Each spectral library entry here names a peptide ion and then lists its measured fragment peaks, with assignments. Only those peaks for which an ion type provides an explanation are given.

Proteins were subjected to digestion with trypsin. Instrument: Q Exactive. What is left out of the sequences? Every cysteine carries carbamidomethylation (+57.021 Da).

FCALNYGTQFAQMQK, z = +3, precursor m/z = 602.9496
101.070[0.19] (imm Q), 120.081[1.00] (imm F), 129.102[0.51] (y1-18), 130.087[0.13] (y1-17), 136.076[0.87] (imm Y),
147.113[0.14] (y1), 257.160[0.05] (y2-18), 258.144[0.14] (y2-17), 275.172[0.08] (y2), 299.172[0.08] (internal ALN),
308.105[0.17] (b2), 345.159[0.09] (internal CAL), 347.171[0.12] (internal QFA), 379.144[0.18] (b3), 406.211[0.14] (y3),
534.270[0.06] (y4), 605.309[0.11] (y5), 606.268[0.09] (b5), 752.376[0.17] (y6), 863.401[0.08] (y7-17)
Confidence in the match: 99%